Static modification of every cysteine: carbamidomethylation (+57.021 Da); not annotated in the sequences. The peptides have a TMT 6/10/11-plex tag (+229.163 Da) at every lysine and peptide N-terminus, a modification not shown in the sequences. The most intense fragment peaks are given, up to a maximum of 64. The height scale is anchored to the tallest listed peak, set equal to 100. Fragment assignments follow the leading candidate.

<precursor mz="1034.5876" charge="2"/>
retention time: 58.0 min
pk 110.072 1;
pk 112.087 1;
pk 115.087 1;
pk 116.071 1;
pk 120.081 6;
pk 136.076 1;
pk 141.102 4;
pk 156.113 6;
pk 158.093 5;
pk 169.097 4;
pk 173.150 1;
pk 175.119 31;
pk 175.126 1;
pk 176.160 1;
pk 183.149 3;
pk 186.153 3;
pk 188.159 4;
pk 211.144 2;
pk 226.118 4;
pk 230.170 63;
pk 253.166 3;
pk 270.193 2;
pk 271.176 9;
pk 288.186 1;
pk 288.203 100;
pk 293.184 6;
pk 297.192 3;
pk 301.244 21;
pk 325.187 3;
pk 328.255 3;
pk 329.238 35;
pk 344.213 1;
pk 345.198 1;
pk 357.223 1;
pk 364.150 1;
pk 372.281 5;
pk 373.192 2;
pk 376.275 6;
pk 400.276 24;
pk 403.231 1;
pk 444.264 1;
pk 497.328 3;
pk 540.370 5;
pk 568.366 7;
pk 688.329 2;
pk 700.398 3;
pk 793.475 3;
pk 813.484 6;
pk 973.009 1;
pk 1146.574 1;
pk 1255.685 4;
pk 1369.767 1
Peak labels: 175.119: y1 +R, 288.203: y2 +I, 403.231: y3 +N(deam), 700.398: y6 +PIS, 813.484: y7 +I, 329.238: b1 +V, 400.276: b2 +A, 497.328: b3 +P, 568.366: b4 +A, 793.475: b7 +PAG, 1255.685: b11, 158.093: y1-NH3, 270.193: y2-H2O, 271.176: y2-NH3, 301.244: a1, 372.281: a2, 540.370: a4, 141.102: int(AP-CO), 169.097: int(AP), 183.149: int(IP-CO), 211.144: int(IP), 226.118: int(PAG), 325.187: int(PAGV), 364.150: int(FTD), 112.087: imm. R-NH3, 120.081: imm. F, 230.170: intact tag
Peptide candidates:
1. VAPAPAGVFTDIPISN(deam)IR | 0.99
Chemical formula: C92[13C]4H155N22[15N]O27 | Calculated monoisotopic mass: 2067.1567 Da | Share of listed intensity explained: 86% | Protein: Dihydrolipoyllysine-residue acetyltransferase component of pyruvate dehydrogenase complex, mitochondrial (Dlat, Q8BMF4) | Position in protein: 407-424 | Neutral mass: 2067.161 Da

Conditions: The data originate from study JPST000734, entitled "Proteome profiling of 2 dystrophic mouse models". Organism(s): Mus musculus. The sample: strain: C57BL/6 background; material: tibialis anterior muscle; health: mixed: healthy and Duchenne muscular dystrophy models; time: 80 weeks of age; multiplexed genotypes: wild type, mdx, mdx52 (3 mice each); fraction: IEF fraction 15. Peptides were generated by digestion with trypsin. Acquisition details: instrument Q Exactive, fragmentation HCD.